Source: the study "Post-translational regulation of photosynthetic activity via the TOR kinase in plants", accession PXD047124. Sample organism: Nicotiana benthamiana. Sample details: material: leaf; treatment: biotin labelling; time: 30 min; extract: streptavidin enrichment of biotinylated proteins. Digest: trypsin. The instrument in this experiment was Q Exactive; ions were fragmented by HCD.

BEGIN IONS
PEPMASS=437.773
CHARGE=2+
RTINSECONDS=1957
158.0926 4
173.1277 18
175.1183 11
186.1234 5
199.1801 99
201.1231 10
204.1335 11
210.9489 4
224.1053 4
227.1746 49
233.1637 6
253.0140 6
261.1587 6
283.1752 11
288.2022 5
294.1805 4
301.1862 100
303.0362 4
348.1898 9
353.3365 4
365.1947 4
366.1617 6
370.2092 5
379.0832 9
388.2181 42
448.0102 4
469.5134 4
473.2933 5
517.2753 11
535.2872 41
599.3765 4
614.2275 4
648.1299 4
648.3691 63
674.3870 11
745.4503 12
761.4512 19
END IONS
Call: LLIFSPGK (prob. 50%); alternatively LLLFSPGK (prob. 50%)
Matched peaks under the best match:
186.1234 → y2-H2O
199.1801 → a2
204.1335 → y2
227.1746 → b2
233.1637 → int(IF-CO)
261.1587 → int(IF)
283.1752 → y3-H2O
301.1862 → y3
348.1898 → int(IFS)
370.2092 → y4-H2O
388.2181 → y4
517.2753 → y5-H2O
535.2872 → y5
648.3691 → y6
761.4512 → y7